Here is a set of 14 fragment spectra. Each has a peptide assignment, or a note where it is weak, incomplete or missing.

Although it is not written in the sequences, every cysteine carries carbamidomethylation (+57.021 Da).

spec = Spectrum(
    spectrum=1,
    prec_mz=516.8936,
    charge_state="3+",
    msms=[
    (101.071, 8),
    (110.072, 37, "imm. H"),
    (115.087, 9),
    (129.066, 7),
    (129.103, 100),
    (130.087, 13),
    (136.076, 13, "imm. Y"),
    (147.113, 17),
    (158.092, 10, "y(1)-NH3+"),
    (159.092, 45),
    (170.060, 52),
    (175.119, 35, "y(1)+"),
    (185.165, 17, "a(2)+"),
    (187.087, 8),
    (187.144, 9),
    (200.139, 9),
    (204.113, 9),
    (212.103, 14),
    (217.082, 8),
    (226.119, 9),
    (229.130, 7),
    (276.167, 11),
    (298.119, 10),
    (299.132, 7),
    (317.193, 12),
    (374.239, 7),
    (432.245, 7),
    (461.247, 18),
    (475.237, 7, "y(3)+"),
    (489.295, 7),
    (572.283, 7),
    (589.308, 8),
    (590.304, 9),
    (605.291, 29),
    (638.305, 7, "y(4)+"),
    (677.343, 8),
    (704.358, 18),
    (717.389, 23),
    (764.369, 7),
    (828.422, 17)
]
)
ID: LVTHDDDDYHYR - strong
Theoretical neutral mass: 1547.6641 Da
Source protein: DUF3824 domain-containing protein (NCU08957, Q7S799)
Residues: 123-134
Precursor neutral mass: 1547.659 Da
Residues whose order the peaks leave open: L1-D8, H10-Y11

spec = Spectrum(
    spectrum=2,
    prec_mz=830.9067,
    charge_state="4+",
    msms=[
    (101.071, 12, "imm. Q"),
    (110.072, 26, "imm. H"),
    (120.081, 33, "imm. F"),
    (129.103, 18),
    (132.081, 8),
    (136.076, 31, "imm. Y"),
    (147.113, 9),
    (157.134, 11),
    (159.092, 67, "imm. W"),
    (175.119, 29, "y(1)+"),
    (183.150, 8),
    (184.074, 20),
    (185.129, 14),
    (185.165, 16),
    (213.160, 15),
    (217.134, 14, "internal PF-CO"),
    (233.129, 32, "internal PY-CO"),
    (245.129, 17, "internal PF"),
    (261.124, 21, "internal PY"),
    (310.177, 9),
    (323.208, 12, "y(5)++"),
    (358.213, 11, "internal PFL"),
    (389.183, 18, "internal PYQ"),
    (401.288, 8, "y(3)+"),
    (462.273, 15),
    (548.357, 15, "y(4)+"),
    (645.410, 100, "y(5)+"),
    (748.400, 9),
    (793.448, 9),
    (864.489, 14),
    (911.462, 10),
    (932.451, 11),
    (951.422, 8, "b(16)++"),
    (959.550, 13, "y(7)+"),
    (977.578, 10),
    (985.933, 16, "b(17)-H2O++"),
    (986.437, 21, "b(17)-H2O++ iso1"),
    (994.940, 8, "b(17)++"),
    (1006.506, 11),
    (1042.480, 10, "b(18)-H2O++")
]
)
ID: SMFWHNNQLTSSHPYASLPYQWPFLLR - strong
Theoretical neutral mass: 3319.6026 Da
Source protein: Dolichyl-phosphate-mannose--protein mannosyltransferase (NCU09332, Q7SD53)
Residues: 553-579
Precursor neutral mass: 3319.598 Da
Residues whose order the peaks leave open: S1-A16, L18-Y20, Q21-W22

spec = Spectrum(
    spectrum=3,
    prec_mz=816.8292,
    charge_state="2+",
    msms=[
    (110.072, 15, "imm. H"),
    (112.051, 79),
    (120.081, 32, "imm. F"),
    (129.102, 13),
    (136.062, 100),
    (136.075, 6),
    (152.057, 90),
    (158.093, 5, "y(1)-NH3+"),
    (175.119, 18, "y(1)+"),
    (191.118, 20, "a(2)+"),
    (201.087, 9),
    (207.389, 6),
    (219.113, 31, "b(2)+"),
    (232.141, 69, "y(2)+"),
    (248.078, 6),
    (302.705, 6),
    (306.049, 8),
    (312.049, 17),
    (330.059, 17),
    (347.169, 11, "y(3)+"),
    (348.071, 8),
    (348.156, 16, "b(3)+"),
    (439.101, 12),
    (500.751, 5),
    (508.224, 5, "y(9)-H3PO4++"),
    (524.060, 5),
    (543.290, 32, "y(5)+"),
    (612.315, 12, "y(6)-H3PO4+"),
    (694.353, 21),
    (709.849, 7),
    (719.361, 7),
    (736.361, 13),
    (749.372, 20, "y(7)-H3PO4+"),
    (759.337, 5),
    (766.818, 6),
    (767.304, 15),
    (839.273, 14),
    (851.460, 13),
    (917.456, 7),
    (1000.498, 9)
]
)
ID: FAEATS(ph)VHS(ph)PVDGR - strong
Theoretical neutral mass: 1631.6382 Da
Source protein: Hyphal anastamosis-8 protein (ham-8, Q7SEK3)
Residues: 47-60
Precursor neutral mass: 1631.644 Da
Residues whose order the peaks leave open: F1-A2, A4-S9, P10-V11

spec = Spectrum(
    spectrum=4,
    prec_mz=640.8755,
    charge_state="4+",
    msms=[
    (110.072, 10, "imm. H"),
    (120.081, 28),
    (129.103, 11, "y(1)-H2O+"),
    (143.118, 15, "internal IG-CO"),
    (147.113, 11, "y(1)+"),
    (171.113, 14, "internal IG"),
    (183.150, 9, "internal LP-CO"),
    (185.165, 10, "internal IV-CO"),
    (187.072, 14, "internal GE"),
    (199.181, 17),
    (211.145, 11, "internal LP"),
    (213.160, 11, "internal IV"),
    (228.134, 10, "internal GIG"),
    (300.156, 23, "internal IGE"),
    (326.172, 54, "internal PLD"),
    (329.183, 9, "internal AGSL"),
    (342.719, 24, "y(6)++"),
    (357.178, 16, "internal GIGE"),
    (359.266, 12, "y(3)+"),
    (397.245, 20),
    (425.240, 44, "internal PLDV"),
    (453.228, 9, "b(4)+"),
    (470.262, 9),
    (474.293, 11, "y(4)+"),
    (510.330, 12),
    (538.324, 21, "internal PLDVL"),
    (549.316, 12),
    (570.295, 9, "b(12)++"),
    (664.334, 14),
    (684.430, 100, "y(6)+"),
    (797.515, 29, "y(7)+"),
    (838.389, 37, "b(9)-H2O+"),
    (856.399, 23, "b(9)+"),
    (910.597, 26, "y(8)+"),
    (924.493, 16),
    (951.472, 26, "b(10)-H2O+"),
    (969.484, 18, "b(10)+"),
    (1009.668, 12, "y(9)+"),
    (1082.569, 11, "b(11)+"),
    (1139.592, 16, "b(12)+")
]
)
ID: AIMHSTAGSLIGIGEIVLLPLDVLK - very strong
Theoretical neutral mass: 2559.4710 Da
Source protein: Mitochondrial carrier protein (NCU03561, Q1K4V9)
Residues: 123-147
Precursor neutral mass: 2559.473 Da
Residues whose order the peaks leave open: A1-H4, S5-S9, I13-I16, P20-L21, V23-L24

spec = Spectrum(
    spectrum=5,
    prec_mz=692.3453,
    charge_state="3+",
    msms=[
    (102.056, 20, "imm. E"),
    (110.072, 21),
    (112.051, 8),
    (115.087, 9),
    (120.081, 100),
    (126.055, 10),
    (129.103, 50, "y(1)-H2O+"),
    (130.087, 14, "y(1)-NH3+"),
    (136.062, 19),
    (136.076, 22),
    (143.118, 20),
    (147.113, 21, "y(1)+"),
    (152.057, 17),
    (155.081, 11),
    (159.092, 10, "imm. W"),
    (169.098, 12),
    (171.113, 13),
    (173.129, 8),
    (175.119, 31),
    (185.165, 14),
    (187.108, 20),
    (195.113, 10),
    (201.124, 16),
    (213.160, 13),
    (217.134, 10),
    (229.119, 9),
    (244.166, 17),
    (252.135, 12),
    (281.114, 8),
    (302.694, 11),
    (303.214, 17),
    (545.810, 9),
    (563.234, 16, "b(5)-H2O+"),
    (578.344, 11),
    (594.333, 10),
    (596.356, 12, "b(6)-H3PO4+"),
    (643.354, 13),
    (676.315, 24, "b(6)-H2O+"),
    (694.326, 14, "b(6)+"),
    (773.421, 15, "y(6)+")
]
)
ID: RGS(ph)VTLPPGVEEPTEWLK - weak
Precursor neutral mass: 2074.014 Da

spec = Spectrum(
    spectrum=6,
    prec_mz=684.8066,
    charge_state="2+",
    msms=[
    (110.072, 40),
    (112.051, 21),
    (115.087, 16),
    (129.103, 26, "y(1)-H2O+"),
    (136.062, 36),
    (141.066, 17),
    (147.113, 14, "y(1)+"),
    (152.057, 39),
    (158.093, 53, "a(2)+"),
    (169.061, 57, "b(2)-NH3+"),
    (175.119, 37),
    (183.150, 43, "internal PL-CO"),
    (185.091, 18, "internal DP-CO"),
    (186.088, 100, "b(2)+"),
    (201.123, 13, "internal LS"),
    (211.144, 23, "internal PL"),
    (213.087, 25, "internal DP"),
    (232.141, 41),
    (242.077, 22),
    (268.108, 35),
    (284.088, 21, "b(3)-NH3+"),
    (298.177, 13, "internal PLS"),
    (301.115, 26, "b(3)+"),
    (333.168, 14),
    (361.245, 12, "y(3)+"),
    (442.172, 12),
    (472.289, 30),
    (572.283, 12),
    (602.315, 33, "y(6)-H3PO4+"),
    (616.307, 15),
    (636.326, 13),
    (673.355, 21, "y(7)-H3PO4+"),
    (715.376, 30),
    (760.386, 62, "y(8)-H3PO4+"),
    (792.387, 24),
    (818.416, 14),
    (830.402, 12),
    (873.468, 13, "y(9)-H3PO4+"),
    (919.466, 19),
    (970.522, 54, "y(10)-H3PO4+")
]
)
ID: NADPLSAGS(ph)DTLK - strong
Theoretical neutral mass: 1367.5970 Da
Source protein: Spindle pole body component (NCU05296, Q7S902)
Residues: 47-59
Precursor neutral mass: 1367.599 Da
Residues whose order the peaks leave open: N1-A2, P4-D10, T11-L12

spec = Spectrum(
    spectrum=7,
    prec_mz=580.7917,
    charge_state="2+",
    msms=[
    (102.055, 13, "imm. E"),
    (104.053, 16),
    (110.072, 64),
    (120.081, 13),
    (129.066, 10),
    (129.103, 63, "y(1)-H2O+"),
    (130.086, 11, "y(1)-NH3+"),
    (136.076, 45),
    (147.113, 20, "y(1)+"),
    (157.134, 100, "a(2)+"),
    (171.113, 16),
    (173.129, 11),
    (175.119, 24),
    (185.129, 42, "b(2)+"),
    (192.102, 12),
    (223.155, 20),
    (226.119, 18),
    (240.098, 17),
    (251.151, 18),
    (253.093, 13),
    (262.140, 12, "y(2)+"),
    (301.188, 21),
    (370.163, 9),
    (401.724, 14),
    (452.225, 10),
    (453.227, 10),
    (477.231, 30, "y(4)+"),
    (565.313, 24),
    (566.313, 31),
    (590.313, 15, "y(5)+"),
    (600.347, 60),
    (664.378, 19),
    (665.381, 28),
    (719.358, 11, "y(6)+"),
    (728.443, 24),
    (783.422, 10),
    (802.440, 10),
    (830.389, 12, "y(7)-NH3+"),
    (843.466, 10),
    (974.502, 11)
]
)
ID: ALEQELSQDK - very strong
Theoretical neutral mass: 1159.5721 Da
Source protein: Anthranilate synthase component I (trp-2, F5HB18)
Residues: 107-116
Precursor neutral mass: 1159.569 Da
Residues whose order the peaks leave open: A1-L2, E3-Q4, S7-Q8

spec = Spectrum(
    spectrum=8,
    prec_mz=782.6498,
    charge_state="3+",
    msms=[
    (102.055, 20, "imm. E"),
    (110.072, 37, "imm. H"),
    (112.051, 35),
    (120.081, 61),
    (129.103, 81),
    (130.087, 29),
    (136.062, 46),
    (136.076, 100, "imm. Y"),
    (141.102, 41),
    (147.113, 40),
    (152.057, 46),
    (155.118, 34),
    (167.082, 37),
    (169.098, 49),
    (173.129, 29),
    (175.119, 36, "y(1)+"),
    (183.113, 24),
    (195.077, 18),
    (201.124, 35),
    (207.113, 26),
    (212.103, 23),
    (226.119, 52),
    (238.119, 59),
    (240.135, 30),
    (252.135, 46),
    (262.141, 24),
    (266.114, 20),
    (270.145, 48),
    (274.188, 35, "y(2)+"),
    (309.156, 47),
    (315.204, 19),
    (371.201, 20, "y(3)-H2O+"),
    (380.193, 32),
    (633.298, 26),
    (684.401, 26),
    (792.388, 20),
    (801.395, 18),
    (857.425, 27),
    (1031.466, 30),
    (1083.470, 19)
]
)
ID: DTSHGIY(ph)EQSEVEDSAEDVR - weak / DTSHGIYEQSEVEDS(ph)AEDVR - very weak / DTS(ph)HGIYEQSEVEDSAEDVR - very weak
Precursor neutral mass: 2344.928 Da

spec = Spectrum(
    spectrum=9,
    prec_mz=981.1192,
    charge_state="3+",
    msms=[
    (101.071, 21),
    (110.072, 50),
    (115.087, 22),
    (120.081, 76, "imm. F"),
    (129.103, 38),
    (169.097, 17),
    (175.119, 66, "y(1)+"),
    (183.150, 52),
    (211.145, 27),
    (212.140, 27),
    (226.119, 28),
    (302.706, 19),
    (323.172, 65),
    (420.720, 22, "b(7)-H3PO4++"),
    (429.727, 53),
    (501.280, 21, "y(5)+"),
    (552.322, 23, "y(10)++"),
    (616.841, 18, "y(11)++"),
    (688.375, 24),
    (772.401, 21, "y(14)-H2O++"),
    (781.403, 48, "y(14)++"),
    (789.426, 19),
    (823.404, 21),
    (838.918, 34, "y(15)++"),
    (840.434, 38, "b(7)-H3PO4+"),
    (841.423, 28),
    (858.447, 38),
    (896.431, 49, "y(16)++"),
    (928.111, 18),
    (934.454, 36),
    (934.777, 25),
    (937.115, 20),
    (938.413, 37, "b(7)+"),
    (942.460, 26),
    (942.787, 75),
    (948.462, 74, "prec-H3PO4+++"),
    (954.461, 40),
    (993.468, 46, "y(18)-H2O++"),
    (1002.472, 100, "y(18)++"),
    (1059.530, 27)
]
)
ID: RRTS(ph)IEDPDDDEAEEIFVSRPTGAR - weak / RRT(ph)SIEDPDDDEAEEIFVSRPTGAR - very weak
Source protein: Extragenic suppressor of kinetochore protein 1 (NCU15835, V5IMC7)
Residues: 1215-1239
Precursor neutral mass: 2940.336 Da

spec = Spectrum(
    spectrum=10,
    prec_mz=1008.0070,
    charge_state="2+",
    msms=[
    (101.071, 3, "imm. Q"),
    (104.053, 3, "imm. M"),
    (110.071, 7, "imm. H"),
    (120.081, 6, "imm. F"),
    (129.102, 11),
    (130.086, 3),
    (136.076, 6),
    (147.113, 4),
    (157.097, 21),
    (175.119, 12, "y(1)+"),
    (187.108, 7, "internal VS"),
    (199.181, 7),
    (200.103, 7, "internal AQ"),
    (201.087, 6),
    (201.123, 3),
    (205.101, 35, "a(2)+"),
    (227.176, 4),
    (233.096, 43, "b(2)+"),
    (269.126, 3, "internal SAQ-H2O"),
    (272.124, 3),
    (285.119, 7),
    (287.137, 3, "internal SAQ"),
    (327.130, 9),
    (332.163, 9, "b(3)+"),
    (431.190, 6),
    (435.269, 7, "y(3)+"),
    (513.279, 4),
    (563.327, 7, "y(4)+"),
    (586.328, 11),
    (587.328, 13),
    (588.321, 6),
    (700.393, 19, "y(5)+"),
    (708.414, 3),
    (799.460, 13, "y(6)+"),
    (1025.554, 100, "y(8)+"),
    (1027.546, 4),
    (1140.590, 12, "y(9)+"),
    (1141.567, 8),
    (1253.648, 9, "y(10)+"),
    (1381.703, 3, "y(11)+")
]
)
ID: TMVSGSAQLDPEVHQFLR - very strong
Theoretical neutral mass: 2013.9942 Da
Source protein: Long-chain-fatty-acid-CoA ligase 1 (NCU01654, Q7RWZ6)
Residues: 418-435
Precursor neutral mass: 2013.999 Da
Residues whose order the peaks leave open: T1-M2, S4-A7, P11-E12, F16-L17

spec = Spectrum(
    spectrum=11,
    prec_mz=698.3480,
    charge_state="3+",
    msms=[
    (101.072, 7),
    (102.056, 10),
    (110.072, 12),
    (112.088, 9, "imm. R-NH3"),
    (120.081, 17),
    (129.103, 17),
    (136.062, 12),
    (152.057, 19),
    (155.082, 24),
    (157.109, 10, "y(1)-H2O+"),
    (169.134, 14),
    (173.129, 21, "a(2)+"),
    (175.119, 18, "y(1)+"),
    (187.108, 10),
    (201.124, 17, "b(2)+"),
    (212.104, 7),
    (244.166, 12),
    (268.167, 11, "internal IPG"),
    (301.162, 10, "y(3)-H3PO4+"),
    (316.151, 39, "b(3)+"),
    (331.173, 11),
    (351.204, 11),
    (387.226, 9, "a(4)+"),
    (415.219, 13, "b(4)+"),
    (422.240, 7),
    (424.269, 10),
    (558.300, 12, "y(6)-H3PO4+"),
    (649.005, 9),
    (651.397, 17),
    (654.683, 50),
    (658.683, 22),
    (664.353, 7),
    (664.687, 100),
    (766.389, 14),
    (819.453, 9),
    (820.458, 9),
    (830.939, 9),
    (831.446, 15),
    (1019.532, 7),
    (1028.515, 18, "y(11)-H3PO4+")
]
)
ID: SLDVIPGLTAPNSTAGSIS(ph)GR - weak / SLDVIPGLTAPNSTAGS(ph)ISGR - very weak
Source protein: Ammonium transporter (NCU01065, Q1K8A3)
Residues: 455-475
Precursor neutral mass: 2092.022 Da

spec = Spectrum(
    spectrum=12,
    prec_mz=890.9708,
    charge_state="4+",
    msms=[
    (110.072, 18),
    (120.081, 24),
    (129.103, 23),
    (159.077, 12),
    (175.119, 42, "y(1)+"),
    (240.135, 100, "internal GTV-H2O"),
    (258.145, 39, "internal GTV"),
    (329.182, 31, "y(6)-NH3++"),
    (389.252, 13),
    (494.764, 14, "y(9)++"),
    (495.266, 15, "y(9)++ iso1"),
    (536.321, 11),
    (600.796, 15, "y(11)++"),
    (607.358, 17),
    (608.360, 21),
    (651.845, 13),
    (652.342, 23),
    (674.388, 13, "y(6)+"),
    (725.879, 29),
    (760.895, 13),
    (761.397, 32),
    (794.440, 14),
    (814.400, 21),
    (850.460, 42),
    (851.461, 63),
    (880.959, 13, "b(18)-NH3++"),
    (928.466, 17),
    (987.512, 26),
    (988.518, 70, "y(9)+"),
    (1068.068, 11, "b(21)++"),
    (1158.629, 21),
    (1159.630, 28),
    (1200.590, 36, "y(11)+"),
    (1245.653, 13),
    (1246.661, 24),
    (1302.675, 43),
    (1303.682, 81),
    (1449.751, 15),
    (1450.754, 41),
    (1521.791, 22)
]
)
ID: KPGTVGLGQGVEVVILDDKDNILPDGQEGEISIR - weak
Precursor neutral mass: 3559.854 Da

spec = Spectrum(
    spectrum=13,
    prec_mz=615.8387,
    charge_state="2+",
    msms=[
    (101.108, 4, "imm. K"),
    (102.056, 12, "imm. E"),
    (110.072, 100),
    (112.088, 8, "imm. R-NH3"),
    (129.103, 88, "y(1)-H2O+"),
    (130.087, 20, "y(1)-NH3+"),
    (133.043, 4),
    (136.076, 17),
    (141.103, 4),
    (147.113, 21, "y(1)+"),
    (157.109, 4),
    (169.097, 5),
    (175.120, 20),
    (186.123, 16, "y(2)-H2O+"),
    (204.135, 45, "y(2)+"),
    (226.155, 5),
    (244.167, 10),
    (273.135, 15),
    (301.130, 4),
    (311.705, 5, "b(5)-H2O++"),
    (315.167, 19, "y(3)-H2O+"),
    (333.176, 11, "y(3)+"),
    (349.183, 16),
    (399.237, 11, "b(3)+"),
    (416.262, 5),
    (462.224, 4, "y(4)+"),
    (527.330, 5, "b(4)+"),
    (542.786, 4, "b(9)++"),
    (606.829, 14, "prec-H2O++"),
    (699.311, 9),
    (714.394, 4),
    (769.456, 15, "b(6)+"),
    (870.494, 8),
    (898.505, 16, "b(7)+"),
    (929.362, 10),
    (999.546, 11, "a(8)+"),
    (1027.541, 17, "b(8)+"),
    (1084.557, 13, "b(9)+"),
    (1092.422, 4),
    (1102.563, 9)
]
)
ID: RIEKLEEEGK - very strong
Theoretical neutral mass: 1229.6616 Da
Source protein: Eukaryotic translation initiation factor 5A (tif-51, P38672)
Residues: 129-138
Precursor neutral mass: 1229.663 Da
Residues whose order the peaks leave open: R1-E3, L5-E6

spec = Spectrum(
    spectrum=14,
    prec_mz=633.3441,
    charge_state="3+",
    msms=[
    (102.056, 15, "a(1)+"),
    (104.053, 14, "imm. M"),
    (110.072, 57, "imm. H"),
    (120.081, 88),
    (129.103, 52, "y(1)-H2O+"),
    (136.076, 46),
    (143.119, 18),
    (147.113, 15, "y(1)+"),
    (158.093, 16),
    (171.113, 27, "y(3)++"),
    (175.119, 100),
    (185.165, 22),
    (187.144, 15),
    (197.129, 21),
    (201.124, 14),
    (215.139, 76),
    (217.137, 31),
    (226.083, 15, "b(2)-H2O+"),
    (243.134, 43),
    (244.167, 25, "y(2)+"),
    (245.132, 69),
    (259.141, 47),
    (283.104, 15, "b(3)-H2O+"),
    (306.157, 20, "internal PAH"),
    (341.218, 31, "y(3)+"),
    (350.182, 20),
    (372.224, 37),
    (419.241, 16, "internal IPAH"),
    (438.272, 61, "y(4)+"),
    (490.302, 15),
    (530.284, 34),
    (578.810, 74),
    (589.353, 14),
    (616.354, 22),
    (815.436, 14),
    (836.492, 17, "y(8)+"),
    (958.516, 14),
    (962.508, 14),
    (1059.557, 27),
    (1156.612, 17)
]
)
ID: ENGIPAHIVMPTISPPPK - strong
Theoretical neutral mass: 1897.0132 Da
Source protein: Threonine dehydratase catabolic (NCU03607, Q1K7R8)
Residues: 125-142
Precursor neutral mass: 1897.010 Da
Residues whose order the peaks leave open: E1-M10, P11-S14

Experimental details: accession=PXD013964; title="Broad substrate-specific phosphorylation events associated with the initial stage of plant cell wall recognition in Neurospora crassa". Sampled organism(s): Neurospora crassa. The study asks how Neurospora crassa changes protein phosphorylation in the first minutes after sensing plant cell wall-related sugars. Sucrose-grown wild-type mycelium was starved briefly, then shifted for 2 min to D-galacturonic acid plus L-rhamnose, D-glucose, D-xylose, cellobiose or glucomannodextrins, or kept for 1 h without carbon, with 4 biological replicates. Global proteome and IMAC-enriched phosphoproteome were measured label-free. Digested with trypsin. Run on Q Exactive.